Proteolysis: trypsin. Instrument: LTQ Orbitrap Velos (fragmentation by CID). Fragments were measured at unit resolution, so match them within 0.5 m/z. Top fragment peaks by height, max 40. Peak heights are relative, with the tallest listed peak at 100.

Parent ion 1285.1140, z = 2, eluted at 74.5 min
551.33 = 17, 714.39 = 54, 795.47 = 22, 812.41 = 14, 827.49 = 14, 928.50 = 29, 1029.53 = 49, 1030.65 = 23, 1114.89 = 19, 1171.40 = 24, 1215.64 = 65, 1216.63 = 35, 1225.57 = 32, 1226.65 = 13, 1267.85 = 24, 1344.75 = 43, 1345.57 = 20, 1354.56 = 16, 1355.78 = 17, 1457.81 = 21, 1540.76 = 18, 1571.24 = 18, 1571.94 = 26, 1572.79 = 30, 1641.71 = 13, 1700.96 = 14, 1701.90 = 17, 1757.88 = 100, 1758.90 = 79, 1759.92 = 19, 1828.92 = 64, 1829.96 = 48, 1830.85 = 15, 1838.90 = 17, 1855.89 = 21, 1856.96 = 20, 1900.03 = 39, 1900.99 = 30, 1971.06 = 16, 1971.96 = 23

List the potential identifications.
1. NNLQEAAAGENLEWTTLYADFAK - 99%

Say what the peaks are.
y15 (1757.88), y15 isotope (1758.90), y10 (1215.64), y16 (1828.92), y6 (714.39), y9 (1029.53), y16 isotope (1829.96), y11 (1344.75), y17 (1900.03), y10 isotope (1216.63), b12 (1225.57), y13 isotope (1572.79), y17 isotope (1900.99), y8 (928.50), y13 (1571.94), y21(2+) (1171.40), y9 isotope (1030.65), y18 isotope (1971.96), b8-17 (795.47), y12 (1457.81), b17 (1855.89), b17 isotope (1856.96), y11 isotope (1345.57), y20(2+) (1114.89), b14 (1540.76), b17-17 (1838.90), y5 (551.33), y14 isotope (1701.90), y18 (1971.06), b13 (1354.56), y14 (1700.96), y7 (827.49), b8 (812.41), b15 (1641.71), b12 isotope (1226.65)

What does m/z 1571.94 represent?
The signal at m/z 1571.94 is annotated y13: the last 13 residues (NLEWTTLYADFAK), charge 1+.